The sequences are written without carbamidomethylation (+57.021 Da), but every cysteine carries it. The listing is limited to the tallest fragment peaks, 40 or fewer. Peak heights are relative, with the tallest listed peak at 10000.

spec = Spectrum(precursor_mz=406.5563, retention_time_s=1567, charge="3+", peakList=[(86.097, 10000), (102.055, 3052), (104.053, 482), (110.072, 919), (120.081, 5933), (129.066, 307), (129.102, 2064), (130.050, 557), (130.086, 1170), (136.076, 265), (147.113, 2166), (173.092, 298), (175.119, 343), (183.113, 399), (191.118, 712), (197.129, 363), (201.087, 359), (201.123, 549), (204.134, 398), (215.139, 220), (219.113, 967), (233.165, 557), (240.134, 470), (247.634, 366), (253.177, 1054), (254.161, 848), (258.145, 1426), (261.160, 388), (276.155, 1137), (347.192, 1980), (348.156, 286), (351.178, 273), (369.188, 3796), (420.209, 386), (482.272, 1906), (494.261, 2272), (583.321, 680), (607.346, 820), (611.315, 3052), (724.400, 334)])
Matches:
1. RPDLEIFAEK - 99%
Modified residues: none
Elemental formula: C55H88N14O17
Mass error: +1.5 ppm
Share of listed intensity explained: 87%
Cleavages seen: 8 of 9
Source protein: 3,4-dihydroxy-2-butanone 4-phosphate synthase (ribBA, B6EI98)
Protein's organism: Aliivibrio salmonicida
Precursor neutral mass: 1216.647 Da
Order taken from the database: R1-P2
Labelled peaks: 86.097 = immonium L/I, 120.081 = immonium F, 369.188 = b3, 102.055 = immonium E, 611.315 = b5, 494.261 = y4, 147.113 = y1, 129.102 = y1-H2O, 347.192 = y3, 482.272 = b4, 258.145 = y2-H2O, 130.086 = y1-NH3, 276.155 = y2, 219.113 = FA internal, 254.161 = b2, 607.346 = y5, 191.118 = FA-CO internal, 583.321 = a5, 233.165 = IF-CO internal, 261.160 = IF internal, 247.634 = y4++, 201.087 = AE internal, 724.400 = b6, 173.092 = AE-CO internal, 348.156 = FAE internal, 351.178 = b3-H2O

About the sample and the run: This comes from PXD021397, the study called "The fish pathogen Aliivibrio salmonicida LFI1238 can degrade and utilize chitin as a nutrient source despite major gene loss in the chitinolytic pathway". The analysed material came from Aliivibrio salmonicida LFI1238. Recorded for this sample: strain: LFI1238; medium: minimal medium with 1% beta-chitin as sole carbon source; time: mid-exponential phase. Proteins were digested with trypsin. Acquisition details: instrument Q Exactive, fragmentation HCD.